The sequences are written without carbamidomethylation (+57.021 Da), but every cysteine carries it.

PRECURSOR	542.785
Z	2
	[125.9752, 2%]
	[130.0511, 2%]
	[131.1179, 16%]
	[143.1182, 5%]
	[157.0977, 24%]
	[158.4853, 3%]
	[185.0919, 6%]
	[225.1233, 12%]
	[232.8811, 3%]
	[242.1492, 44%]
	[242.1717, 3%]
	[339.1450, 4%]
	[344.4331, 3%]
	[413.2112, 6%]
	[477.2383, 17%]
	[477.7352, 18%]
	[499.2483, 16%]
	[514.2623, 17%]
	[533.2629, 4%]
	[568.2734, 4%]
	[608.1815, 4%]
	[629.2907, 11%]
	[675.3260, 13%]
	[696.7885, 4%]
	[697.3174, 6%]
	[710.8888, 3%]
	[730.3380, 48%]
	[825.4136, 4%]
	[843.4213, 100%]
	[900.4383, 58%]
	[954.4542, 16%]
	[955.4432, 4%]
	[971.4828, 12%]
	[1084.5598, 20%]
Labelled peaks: 413.2112 is y(3), 514.2623 is y(4), 629.2907 is y(5), 730.3380 is y(6), 843.4213 is y(7), 971.4828 is y(8), 242.1492 is b(2), 825.4136 is y(7)-H2O, 954.4542 is y(8)-NH3, 477.2383 is y(8)-H2O^2, 477.7352 is y(8)-NH3^2, 225.1233 is b(2)-NH3, 1084.5598 is parent
Top candidate: IQITDTHEK
Probability correct: 0.99
Alternatives: none close
Formula: C46H77N13O17
Bonds covered: 6 of 8
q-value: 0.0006
Protein match: Sulfhydryl oxidase (LOC113493962, A0A7E5VHU5)
Taxon: Trichoplusia ni
Neutral mass: 1083.555 Da
Residues the ladder does not order: H7-K9

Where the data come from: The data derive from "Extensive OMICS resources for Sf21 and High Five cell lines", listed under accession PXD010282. Species in the dataset: Spodoptera frugiperda and Trichoplusia ni. The peptides result from digestion with trypsin. The peak lists were processed by MaxQuant, which moves fragments of known charge to their 1+ m/z.